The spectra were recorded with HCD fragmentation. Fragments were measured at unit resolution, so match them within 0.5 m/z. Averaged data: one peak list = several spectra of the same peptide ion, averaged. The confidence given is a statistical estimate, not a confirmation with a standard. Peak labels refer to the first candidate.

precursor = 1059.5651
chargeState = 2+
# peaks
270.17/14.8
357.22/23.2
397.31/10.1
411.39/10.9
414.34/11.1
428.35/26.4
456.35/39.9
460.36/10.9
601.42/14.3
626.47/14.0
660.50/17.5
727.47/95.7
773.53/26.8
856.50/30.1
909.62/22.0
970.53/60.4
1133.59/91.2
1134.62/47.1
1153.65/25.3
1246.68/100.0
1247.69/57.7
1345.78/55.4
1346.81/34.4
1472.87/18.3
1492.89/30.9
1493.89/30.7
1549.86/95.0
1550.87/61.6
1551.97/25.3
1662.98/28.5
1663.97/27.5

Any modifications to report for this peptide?
The answer is no.

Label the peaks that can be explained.
357.22 is a4 | 428.35 is a5 | 456.35 is b5 | 626.47 is b7 | 727.47 is y6 | 773.53 is b8 | 856.50 is y7 | 970.53 is y8 | 1133.59 is y9 | 1134.62 is y9 iso1 | 1246.68 is y10 | 1247.69 is y10 iso1 | 1345.78 is y11 | 1346.81 is y11 iso1 | 1492.89 is y12 | 1493.89 is y12 iso1 | 1549.86 is y13 | 1550.87 is y13 iso1 | 1662.98 is y14 | 1663.97 is y14 iso1

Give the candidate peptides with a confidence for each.
TAVLALGFVLYNEPEQTPR
ID confidence: very high, 99%
Other possibilities: none found

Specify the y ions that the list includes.
y6, y7, y8, y9, y10, y11, y12, y13 and y14.

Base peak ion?
That's y10 at m/z 1246.68, in other words the last 10 residues (LYNEPEQTPR), charge 1+.

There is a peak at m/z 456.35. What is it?
The ion observed at m/z 456.35 is b5. It represents the first 5 residues (TAVLA), charge 1+.

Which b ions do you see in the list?
b5, b7 and b8.